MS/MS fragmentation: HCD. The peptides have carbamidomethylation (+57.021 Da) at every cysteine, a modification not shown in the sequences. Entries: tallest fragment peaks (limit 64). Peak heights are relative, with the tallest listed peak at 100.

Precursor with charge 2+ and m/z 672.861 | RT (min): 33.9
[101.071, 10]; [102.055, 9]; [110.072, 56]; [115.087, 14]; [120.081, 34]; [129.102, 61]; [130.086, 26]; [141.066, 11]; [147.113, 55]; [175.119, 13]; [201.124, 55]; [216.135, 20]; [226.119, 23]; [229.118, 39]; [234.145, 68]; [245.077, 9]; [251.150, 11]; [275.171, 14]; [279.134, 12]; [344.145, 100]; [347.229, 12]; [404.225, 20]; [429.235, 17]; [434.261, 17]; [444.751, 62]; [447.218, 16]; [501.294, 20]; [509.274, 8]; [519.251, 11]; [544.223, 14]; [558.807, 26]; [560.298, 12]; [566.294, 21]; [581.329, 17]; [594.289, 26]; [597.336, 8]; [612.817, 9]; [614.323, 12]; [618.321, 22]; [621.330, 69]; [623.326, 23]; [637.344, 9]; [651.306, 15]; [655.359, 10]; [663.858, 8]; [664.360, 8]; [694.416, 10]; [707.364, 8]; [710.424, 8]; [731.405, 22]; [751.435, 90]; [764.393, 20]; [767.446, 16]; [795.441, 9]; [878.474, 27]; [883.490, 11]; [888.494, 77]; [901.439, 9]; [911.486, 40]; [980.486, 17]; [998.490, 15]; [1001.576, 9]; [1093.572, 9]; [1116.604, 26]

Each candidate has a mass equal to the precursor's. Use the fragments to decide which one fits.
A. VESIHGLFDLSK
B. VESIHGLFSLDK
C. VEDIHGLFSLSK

Answer: C
In terms of matched b and y ions, the counts are 10 for A, 7 for B and 20 for C.

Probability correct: 0.99
Ions assigned: 147.113 y1; 234.145 y2; 347.229 y3; 434.261 y4; 581.329 y5; 694.416 y6; 751.435 y7; 888.494 y8; 444.751 y8++; 1001.576 y9; 501.294 y9++; 1116.604 y10; 558.807 y10++; 623.326 y11++; 229.118 b2; 344.145 b3; 594.289 b5; 651.306 b6; 764.393 b7; 998.490 b9; 129.102 y1-H2O; 130.086 y1-NH3; 216.135 y2-H2O; 614.323 y11-H2O++; 980.486 b9-H2O; 1093.572 b10-H2O; 201.124 a2; 566.294 a5; 663.858 precursor-H2O++; 245.077 ED internal; 251.150 IH internal; 102.055 imm. E; 110.072 imm. H; 120.081 imm. F; 664.360 precursor-H2O++ isotope